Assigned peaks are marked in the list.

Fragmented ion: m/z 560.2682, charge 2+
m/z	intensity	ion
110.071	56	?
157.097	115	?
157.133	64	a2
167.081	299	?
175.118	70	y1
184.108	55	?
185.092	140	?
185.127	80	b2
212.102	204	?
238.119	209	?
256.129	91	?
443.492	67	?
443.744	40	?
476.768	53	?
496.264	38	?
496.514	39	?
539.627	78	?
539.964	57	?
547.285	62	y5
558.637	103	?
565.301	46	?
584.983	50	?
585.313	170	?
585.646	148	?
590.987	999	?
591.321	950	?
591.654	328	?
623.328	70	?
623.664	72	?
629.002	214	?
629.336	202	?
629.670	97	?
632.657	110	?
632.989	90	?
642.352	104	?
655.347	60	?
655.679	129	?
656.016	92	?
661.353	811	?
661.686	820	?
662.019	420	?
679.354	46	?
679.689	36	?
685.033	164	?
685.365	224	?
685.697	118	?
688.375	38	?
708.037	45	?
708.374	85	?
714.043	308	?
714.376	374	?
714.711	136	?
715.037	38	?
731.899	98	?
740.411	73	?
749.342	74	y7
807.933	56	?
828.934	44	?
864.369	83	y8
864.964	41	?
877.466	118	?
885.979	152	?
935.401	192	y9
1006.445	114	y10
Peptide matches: {"IAADSDSVEGR": "highly likely, 90%"}
Error: +1.3 ppm | From protein: MotA/TolQ/ExbB proton channel (Amuc_1865, B2UN68) | Species: Akkermansia muciniphila | Observed mass: 1118.522 Da | Residues whose order the peaks leave open: S5-D6, S7-G10

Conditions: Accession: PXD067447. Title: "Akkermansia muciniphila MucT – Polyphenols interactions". Sampled organism(s): Akkermansia muciniphila ATCC BAA-835. The sample was digested using trypsin. The mass spectrometer used was Orbitrap Exploris 480, with HCD as the fragmentation method.